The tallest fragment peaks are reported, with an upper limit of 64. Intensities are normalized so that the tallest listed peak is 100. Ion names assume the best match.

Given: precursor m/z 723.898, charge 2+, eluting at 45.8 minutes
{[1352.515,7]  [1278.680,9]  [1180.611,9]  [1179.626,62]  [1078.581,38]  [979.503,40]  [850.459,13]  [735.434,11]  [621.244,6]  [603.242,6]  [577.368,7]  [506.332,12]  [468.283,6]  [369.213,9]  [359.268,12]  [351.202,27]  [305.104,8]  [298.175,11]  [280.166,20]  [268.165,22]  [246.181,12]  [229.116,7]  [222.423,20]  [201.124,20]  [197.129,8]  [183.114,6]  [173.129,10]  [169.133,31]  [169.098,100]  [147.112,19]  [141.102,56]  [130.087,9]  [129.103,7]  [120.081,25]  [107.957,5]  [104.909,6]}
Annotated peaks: y1 +K = 147.11, y2 +V = 246.18, y3 +I = 359.27, y4 +F = 506.33, y5 +A = 577.37, y7 +SA = 735.43, y8 +D = 850.46, y9 +E = 979.50, y10 +V = 1078.58, y11 +T = 1179.63, y12 +V = 1278.68, b2 +AP = 169.10, b3 +V = 268.17, b4 +T = 369.21, b5 +V = 468.28, y1-H2O = 129.10, y1-NH3 = 130.09, b4-H2O = 351.20, a2 = 141.10, internal PV-CO = 169.13, internal VT-CO = 173.13, internal VT-H2O = 183.11, internal PV = 197.13, internal VT = 201.12, internal VE = 229.12, internal PVT-H2O = 280.17, internal PVT = 298.18, Imm-F = 120.08
Sequence: APVTVEDSAAFIVK
Estimated confidence: firm, 99%
Chemical formula: C66H107N15O21
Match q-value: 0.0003
From protein: NAD(P)-binding protein (SMACR_12125, A0A8S9A100)
Organism: Sordaria macrospora
Precursor neutral mass: 1445.781 Da
Stretches of unproven order: A1-P2, S8-A9

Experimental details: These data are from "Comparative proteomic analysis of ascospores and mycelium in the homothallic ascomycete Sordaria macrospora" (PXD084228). The sample analysed here came from Sordaria macrospora. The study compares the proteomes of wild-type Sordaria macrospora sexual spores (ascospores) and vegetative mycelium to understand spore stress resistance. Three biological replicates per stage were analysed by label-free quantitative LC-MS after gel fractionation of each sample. Sample conditions: genotype: wild type; medium: SWG medium. The protease used was trypsin. Measured on Q Exactive HF (HCD).